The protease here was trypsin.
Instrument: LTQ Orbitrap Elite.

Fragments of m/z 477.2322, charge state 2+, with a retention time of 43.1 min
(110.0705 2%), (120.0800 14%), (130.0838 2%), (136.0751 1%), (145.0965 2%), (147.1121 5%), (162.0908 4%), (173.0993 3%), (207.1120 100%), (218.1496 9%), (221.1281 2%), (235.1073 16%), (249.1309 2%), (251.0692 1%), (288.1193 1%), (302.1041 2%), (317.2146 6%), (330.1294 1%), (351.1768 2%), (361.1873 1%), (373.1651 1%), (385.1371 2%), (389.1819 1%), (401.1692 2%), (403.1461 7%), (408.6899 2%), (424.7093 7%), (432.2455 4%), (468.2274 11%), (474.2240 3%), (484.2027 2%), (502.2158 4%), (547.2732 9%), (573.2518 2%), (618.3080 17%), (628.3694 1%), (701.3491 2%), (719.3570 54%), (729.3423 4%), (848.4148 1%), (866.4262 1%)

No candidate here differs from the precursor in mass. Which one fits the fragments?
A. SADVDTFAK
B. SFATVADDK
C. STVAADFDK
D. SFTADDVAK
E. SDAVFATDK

Option: D; peptide: SFTADDVAK. Matched b and y ions: 4 for A, 5 for B, 2 for C, 9 for D and 3 for E.

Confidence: 99%
Ion assignments: immonium F at 120.0800 | y1-NH3 at 130.0838 | y1 at 147.1121 | a2 at 207.1120 | y2 at 218.1496 | b2 at 235.1073 | TAD internal at 288.1193 | y3 at 317.2146 | DDV internal at 330.1294 | y7-H2O++ at 351.1768 | b4-H2O at 389.1819 | ADDV internal at 401.1692 | TADD internal at 403.1461 | y8-H2O++ at 424.7093 | y4 at 432.2455 | precursor-H2O++ at 468.2274 | y5 at 547.2732 | y6 at 618.3080 | y7-H2O at 701.3491 | y7 at 719.3570 | y8-H2O at 848.4148 | y8 at 866.4262